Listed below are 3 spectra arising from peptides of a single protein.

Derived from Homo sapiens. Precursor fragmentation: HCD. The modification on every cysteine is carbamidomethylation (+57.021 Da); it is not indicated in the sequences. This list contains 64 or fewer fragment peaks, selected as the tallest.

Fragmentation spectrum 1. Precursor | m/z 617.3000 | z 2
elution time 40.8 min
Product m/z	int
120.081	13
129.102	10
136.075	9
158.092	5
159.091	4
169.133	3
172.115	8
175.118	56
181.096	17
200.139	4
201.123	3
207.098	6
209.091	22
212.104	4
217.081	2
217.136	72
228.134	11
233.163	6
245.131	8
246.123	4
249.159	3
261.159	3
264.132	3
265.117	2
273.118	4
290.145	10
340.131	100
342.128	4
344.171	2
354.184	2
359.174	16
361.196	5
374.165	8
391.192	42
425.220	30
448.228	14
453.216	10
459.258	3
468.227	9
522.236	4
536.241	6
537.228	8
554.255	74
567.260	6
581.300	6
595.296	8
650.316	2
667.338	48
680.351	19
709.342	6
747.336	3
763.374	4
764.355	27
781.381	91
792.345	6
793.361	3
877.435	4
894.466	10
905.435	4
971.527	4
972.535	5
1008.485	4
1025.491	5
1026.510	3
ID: [Gln->pyro-Glu]-QPMINLYTDR [99%]
Fragment ions:
immonium Y: 136.075
y1-NH3: 158.092
y1: 175.118
a2: 181.096
internal IN-CO: 200.139
b2: 209.091
internal TD: 217.081
internal MI-CO: 217.136
internal IN: 228.134
internal MI: 245.131
internal YT: 265.117
y2-NH3: 273.118
y2: 290.145
b3: 340.131
internal MIN: 359.174
y3-NH3: 374.165
y3: 391.192
a4: 425.220
b4: 453.216
y4-H2O: 536.241
y4-NH3: 537.228
y4: 554.255
b5: 567.260
y5-NH3: 650.316
y5: 667.338
y6-H2O: 763.374
y6-NH3: 764.355
y6: 781.381
y7-NH3: 877.435
y7: 894.466
y8-NH3: 1008.485

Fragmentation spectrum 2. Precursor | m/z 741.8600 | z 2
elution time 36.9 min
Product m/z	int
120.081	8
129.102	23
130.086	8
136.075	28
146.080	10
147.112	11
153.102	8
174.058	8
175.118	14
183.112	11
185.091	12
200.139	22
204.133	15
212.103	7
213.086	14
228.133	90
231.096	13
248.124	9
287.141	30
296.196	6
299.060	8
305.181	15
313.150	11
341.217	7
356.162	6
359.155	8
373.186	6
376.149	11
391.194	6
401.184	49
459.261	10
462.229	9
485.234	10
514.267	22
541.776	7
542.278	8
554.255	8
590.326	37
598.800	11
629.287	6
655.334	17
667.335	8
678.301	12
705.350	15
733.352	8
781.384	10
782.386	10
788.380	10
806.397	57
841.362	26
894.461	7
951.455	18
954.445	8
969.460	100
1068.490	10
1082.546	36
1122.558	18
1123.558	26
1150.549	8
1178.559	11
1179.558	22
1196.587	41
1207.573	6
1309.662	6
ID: [Acetyl]-MINLYTDRETGK [99%]
Fragment ions:
y1-H2O: 129.102
y1-NH3: 130.086
immonium Y: 136.075
y1: 147.112
b1: 174.058
internal IN-CO: 200.139
y2: 204.133
internal ET-H2O: 213.086
internal IN: 228.133
internal ET: 231.096
b2: 287.141
y3: 305.181
internal INL: 341.217
a3: 373.186
internal NLY: 391.194
b3: 401.184
y8²⁺: 485.234
b4: 514.267
y9²⁺: 541.776
y9²⁺ iso1: 542.278
y5: 590.326
y10²⁺: 598.800
y11²⁺: 655.334
y6: 705.350
prec-NH3²⁺: 733.352
y7-H2O: 788.380
y7: 806.397
y8-H2O: 951.455
y8: 969.460
y9: 1082.546
y10-NH3: 1179.558
y10: 1196.587
y11: 1309.662

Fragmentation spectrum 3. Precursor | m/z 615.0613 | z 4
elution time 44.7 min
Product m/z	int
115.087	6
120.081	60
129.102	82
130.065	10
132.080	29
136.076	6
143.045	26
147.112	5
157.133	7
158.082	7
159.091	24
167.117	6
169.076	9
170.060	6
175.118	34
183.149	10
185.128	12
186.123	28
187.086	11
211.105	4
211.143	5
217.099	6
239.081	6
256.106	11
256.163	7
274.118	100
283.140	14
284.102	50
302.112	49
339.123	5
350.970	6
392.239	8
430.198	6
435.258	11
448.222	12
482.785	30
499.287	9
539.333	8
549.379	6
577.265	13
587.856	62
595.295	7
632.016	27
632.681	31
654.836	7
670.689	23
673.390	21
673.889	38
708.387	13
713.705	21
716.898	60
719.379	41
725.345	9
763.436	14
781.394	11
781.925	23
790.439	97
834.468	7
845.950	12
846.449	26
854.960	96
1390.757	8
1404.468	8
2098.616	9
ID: DWFDGKEFSGNPIKVSFATRR [99%]
Fragment ions:
immonium F: 120.081
immonium W: 159.091
y1: 175.118
internal PI-CO: 183.149
internal GK: 186.123
internal PI: 211.143
a2: 274.118
b2-H2O: 284.102
b2: 302.112
y10³⁺: 392.239
y8²⁺: 482.785
y9²⁺: 539.333
y10²⁺: 587.856
y17³⁺: 632.016
y12²⁺: 673.390
y13-NH3²⁺: 708.387
y13²⁺: 716.898
y19³⁺: 719.379
y20³⁺: 781.394
y14-NH3²⁺: 781.925
y14²⁺: 790.439
y15-H2O²⁺: 845.950
y15-NH3²⁺: 846.449
y15²⁺: 854.960

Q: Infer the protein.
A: RNA-binding protein FUS (FUS, P35637).

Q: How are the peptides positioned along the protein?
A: QPMINLYTDR (319-328), MINLYTDRETGK (321-332), DWFDGKEFSGNPIKVSFATRR (352-372).

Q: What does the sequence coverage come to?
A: The coverage comes to 35 of 526 residues, or 7%.